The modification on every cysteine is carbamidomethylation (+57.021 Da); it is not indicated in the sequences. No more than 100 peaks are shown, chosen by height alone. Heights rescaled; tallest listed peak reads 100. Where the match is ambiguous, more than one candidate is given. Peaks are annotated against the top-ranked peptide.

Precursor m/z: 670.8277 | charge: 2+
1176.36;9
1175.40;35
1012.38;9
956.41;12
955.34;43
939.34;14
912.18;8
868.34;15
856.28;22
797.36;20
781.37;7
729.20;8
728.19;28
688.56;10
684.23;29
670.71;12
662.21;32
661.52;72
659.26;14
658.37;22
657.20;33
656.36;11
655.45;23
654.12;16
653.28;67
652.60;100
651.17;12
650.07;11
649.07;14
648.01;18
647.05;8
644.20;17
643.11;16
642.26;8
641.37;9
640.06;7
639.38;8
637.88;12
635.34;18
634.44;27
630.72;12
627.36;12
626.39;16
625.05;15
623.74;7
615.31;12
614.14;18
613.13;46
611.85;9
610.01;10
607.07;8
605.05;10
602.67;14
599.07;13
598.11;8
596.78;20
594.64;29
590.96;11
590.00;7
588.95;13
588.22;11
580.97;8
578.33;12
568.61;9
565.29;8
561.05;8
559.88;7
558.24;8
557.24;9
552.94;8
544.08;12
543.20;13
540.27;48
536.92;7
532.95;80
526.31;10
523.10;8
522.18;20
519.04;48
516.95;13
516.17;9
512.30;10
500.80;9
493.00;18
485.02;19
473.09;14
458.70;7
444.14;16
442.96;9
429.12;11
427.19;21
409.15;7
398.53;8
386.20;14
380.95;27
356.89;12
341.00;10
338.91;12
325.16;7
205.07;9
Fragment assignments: 485.02 [y4] | 613.13 [y6 +GA] | 684.23 [y7 +A] | 797.36 [y8 +L] | 868.34 [y9 +A] | 939.34 [y10 +A] | 473.09 [b6] | 657.20 [b8 +AL] | 728.19 [b9 +A] | 856.28 [b11 +GA] | 955.34 [b12 +V] | 1012.38 [b13 +G] | 1175.40 [b14 +Y] | 661.52 [parent-H2O 2+] | 614.14 [y6 13C] | 729.20 [b9 13C] | 956.41 [b12 13C] | 1176.36 [b14 13C]
Candidate sequences: {"DSAGAAALAGAVGYF": 0.99}
PTMs: none
Molecular formula: C60H89N15O20
Theoretical neutral mass: 1339.6408 Da
Error: +0.0 ppm
Backbone bonds with an ion: 9 of 14
Protein: PTS system N-acetylglucosamine-specific EIICBA component (nagE, P09323)
Taxon: Escherichia coli
Cleavage: one end was not made by the enzyme
Residues whose order the peaks leave open: D1-A5, G10-A11

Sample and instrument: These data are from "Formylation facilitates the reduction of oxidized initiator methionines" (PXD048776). Organism of origin: Escherichia coli. Recorded for this sample: method: C18 nanoLC, Orbitrap Fusion Lumos, positive mode, DDA CID. Proteins were digested with trypsin. The peptide ions were fragmented by CID. The fragment scans are low resolution (about ±0.5 m/z).